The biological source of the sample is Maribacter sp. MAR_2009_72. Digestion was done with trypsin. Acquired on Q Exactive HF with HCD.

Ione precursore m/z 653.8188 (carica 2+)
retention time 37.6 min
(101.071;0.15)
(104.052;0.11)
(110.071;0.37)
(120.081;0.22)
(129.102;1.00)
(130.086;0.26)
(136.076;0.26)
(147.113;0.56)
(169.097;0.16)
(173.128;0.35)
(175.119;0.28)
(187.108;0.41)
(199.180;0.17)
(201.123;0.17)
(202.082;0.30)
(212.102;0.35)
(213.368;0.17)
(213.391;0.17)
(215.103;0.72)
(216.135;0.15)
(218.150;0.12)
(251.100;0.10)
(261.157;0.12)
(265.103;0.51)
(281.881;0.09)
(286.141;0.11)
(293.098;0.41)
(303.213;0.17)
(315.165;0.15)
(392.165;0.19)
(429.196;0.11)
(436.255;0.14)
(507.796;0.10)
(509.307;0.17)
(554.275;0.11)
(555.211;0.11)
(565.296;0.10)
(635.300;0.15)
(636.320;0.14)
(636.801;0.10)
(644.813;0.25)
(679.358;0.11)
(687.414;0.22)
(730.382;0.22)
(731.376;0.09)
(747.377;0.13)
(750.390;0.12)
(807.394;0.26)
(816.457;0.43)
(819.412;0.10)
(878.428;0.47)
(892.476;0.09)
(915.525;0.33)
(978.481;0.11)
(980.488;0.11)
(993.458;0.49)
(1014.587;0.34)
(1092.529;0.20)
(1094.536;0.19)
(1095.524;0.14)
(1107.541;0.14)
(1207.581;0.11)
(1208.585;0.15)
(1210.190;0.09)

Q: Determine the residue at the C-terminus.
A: K (lysine).

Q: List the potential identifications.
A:
  VDVDANQEFAAK (prob. 0.99)

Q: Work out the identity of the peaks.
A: [(101.071, "imm Q"), (120.081, "imm F"), (129.102, "y1-H2O"), (130.086, "y1-NH3"), (147.113, "y1"), (187.108, "a2"), (201.123, "y2-NH3"), (215.103, "b2"), (218.150, "y2"), (286.141, "internal-VDA"), (429.196, "b4"), (436.255, "y4"), (565.296, "y5"), (644.813, "precursor-H2O(2+)"), (807.394, "y7"), (878.428, "y8"), (993.458, "y9"), (1092.529, "y10")]

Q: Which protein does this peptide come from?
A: Thioredoxin (SAMN05192540_1618, A0A1H4MG70, Maribacter dokdonensis), residues 56 to 67 (not unique: other genes encoding it, 1).

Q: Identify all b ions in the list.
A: b2 and b4.

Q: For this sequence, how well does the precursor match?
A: Referenced to the computed m/z of 653.8173, the error is +2.3 ppm.